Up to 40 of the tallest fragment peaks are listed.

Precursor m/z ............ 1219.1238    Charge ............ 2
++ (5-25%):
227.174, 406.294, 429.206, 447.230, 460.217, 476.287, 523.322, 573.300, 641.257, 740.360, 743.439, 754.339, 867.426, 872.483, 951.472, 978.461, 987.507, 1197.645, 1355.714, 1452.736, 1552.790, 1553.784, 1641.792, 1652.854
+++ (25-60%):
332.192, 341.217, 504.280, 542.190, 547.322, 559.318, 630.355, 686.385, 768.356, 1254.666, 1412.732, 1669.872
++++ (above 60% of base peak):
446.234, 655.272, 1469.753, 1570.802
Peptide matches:
1. LINYC(+47.98)LVTGGTGPLDELAINGQK (90%)
Modified residues: trioxidation on C5
Molecular formula: C105H173N27O37S
Precursor mass error: +5.1 ppm
Intensity explained: 81%
Cleavages seen: 18 of 22
Precursor neutral mass: 2436.233 Da
Ion assignments:
- b2, 227.17
- y3, 332.19
- b3, 341.22
- y4-NH3, 429.21
- y4, 446.23
- a4, 476.29
- b4, 504.28
- internal-INYC(+47.98), 542.19
- y5, 559.32
- y6, 630.36
- b5, 655.27
- a6, 740.36
- y7, 743.44
- b6, 768.36
- b7, 867.43
- y8, 872.48
- y9, 987.51
- y11, 1197.65
- y12, 1254.67
- y13, 1355.71
- y14, 1412.73
- y15-NH3, 1452.74
- y15, 1469.75
- y16-H2O, 1552.79
- y16-NH3, 1553.78
- y16, 1570.80
- y17-NH3, 1652.85
- y17, 1669.87

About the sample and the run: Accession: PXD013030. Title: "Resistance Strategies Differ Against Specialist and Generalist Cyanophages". Sample conditions: organism: Synechococcus; treatment: cyanophage infection. Digested with trypsin. Acquisition: HCD on Q Exactive.